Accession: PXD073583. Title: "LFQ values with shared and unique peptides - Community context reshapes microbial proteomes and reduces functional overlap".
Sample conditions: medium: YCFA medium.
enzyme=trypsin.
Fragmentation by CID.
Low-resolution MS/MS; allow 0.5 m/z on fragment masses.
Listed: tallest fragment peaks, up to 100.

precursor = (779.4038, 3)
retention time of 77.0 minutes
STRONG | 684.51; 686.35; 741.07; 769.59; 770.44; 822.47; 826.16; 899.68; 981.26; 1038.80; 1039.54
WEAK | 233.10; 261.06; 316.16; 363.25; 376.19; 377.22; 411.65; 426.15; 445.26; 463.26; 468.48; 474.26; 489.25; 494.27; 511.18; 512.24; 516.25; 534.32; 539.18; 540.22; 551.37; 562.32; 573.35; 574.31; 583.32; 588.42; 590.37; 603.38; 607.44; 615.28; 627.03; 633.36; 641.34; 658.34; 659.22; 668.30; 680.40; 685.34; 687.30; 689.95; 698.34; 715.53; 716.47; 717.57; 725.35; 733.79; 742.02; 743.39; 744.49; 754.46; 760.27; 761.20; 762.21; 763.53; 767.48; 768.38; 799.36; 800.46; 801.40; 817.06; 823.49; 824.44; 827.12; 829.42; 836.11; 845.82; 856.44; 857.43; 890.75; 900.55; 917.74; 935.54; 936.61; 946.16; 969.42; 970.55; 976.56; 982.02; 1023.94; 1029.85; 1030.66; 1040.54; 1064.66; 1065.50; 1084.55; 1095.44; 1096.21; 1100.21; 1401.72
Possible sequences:
- FLDYFIGIDSTELPHNSIVR (prob. 99%)
PTMs: none; Molecular formula: C108H162N26O32; Calculated monoisotopic mass: 2335.1848 Da; Error: +2.0 ppm; Taxon: Butyrivibrio fibrisolvens; Residues the ladder does not order: F1-L2, S10-E12, P14-H15, N16-R20
Matched peaks: 769.59: y14^2 | 1038.80: y18^2 | 826.16: y15^2 | 899.68: y16^2 | 981.26: y17^2 | 684.51: y12^2 | 741.07: y13^2 | 822.47: y7 | 686.35: b5 | 799.36: b6 | 376.19: b3 | 627.03: y11^2 | 823.49: y7 isotope | 658.34: a5 | 969.42: b8 | 687.30: b5 isotope | 935.54: y8 | 539.18: b4 | 856.44: b7 | 800.46: b6 isotope | 261.06: b2 | 588.42: y5 | 468.48: y8^2 | 1401.72: b12 | 970.55: b8 isotope | 857.43: b7 isotope | 936.61: y8 isotope | 540.22: b4 isotope | 377.22: b3 isotope